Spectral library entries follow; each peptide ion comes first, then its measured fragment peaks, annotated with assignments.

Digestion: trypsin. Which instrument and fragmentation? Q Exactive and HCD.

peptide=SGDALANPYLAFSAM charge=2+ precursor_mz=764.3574
120.080 100 imm(F)
131.081 15 int(SA-CO)
133.031 16
136.075 15 imm(Y)
150.058 100 y1
157.132 9 int(AL-CO)
159.076 31 int(SA)
175.118 12
185.127 18 int(AL)
217.097 26
219.112 8 int(AF)
221.094 61 y2
260.086 31 b3
261.122 12 int(PY)
288.133 40 int(AFS-H2O)
306.143 10 int(AFS)
308.126 18 y3
313.113 11 b4-H2O
331.123 34 b4
343.206 9
359.169 11
374.205 18 int(PYL)
375.164 8 int(NPY)
399.187 9
416.211 18 a5
426.196 15 b5-H2O
444.206 33 b5
445.252 17
455.195 10 y4
487.247 10 a6
488.250 10 int(NPYL)
497.236 18 b6-H2O
501.746 10
514.264 11
515.243 22 b6
542.259 11
557.337 14
559.284 18
562.245 9
585.302 12
592.311 12 int(PYLAF)
611.274 10 b7-H2O
612.246 25
629.285 21 b7
630.319 13
656.413 8
661.331 11
679.334 15
699.340 8
734.335 12
738.367 9
760.356 9
775.373 10
833.407 14
872.366 9 b9-NH3
889.398 25 b9
899.428 19 y8
924.497 9
985.462 10 b10-NH3
1002.483 26 b10
1055.508 7 b11-H2O
1056.497 12 b11-NH3
1073.517 39 b11
1223.636 14
Match confidence: 99%